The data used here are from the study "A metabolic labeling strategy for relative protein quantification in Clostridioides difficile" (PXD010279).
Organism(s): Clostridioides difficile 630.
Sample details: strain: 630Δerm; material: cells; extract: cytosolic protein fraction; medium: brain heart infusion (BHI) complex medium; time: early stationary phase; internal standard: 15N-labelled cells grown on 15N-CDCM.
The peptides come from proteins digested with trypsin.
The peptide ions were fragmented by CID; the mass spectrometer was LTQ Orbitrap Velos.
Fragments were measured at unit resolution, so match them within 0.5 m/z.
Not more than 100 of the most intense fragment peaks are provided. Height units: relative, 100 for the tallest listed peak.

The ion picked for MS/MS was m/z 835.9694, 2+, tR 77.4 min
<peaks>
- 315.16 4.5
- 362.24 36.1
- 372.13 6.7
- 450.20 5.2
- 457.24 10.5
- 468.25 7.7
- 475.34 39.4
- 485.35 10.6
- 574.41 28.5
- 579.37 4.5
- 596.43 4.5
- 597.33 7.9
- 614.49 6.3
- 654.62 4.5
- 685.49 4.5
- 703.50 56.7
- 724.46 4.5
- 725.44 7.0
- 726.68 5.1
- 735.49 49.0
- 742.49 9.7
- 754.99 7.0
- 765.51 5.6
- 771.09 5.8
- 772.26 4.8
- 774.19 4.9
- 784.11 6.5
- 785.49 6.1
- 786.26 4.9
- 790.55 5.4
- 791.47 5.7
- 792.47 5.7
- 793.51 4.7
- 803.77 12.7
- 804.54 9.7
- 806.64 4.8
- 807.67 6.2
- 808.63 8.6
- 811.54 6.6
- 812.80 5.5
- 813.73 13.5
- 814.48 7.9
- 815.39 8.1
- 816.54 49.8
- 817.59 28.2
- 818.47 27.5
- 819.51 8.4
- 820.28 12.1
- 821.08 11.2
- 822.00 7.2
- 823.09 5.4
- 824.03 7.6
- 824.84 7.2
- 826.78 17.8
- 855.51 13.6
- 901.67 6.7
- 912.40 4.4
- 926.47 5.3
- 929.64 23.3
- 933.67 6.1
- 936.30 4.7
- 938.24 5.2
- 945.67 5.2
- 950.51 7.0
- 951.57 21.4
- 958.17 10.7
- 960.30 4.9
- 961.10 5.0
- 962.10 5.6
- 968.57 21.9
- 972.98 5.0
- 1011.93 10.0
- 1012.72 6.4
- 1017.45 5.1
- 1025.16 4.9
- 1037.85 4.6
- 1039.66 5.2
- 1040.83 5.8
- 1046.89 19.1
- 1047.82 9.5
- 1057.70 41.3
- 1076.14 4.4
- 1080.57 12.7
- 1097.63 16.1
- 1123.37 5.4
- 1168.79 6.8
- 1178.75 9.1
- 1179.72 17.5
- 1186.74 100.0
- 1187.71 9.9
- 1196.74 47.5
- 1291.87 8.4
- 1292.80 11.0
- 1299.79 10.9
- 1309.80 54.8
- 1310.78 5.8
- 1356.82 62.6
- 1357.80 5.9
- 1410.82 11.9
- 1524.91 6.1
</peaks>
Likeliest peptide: SNIGIEQLIEVITNK (very high)
PTMs: none
Monoisotopic mass: 1669.9251 Da
Precursor mass error: -0.5 ppm
Explained intensity: 67%
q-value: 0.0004
Protein match: Tetracycline resistance protein Tn5397 (tetM, Q188V1)
Location: 223-237
Precursor neutral mass: 1669.924 Da
Order taken from the database: S1-N2
Annotated peaks: 362.24 y3 | 475.34 y4 | 574.41 y5 | 703.50 y6 | 816.54 y7 | 929.64 y8 | 1057.70 y9 | 1186.74 y10 | 1299.79 y11 | 1356.82 y12 | 735.49 y13++ | 315.16 b3 | 485.35 b5 | 614.49 b6 | 742.49 b7 | 855.51 b8 | 968.57 b9 | 1097.63 b10 | 1196.74 b11 | 1309.80 b12 | 1410.82 b13 | 1524.91 b14 | 685.49 y6-H2O | 1039.66 y9-H2O | 468.25 b5-NH3 | 596.43 b6-H2O | 597.33 b6-NH3 | 724.46 b7-H2O | 725.44 b7-NH3 | 950.51 b9-H2O | 951.57 b9-NH3 | 1080.57 b10-NH3 | 1178.75 b11-H2O | 1179.72 b11-NH3 | 1291.87 b12-H2O | 1292.80 b12-NH3 | 457.24 a5 or y4-H2O | 817.59 y7 iso1 | 1187.71 y10 iso1 | 1310.78 b12 iso1 | 1357.80 y12 iso1